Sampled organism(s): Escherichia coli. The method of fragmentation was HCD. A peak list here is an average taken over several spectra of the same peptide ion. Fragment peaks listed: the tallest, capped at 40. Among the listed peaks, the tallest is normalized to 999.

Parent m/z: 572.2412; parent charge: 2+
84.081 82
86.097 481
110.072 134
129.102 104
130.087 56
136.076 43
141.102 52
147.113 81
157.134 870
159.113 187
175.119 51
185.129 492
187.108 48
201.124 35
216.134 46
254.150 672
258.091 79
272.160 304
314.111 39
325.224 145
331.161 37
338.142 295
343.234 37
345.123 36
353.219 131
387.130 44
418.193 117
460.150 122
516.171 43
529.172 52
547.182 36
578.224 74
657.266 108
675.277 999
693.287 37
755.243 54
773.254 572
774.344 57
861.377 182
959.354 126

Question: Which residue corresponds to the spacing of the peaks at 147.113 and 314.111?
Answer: For a gap of 166.998, the match is serine (S) with phosphorylation, with residue mass 166.998.

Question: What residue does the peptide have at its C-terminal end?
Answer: K, lysine.

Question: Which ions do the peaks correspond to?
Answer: y6-98 at 675.277, a2 at 157.134, b3-18 at 254.150, y6 at 773.254, b2 at 185.129, immonium L/I at 86.097, b3 at 272.160, y6-98(2+) at 338.142, internal SV-28 at 159.113, y8-98 at 861.377, b4-18 at 353.219, y8 at 959.354, internal PC[+57.0215]SD at 460.150, y4-98 at 418.193, y1-18 at 129.102, immonium K-17 at 84.081, y1 at 147.113, internal PC[+57.0215] at 258.091, y5-98 at 578.224, y7-98 at 774.344, y1-17 at 130.087, y6-18 at 755.243, internal SV at 187.108, y2-98 at 216.134, y6(2+) at 387.130, y4 at 516.171, y2 at 314.111, y3-98 at 331.161, internal PC[+57.0215]S at 345.123, internal LS at 201.124

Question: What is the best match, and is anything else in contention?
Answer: ALSVPC[+57.0215]SDS[+79.9663]K, probable, 95%; alternatively ALSVPC[+57.0215]S[+79.9663]DSK, outside chance, 5%
Too few site-determining ions to place the modification firmly.

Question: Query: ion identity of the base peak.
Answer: The peak at m/z 675.277 is y6-98: the last 6 residues (PCSDSK), charge 1+ after loss of phosphoric acid.

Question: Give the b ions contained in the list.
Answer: b2 and b3.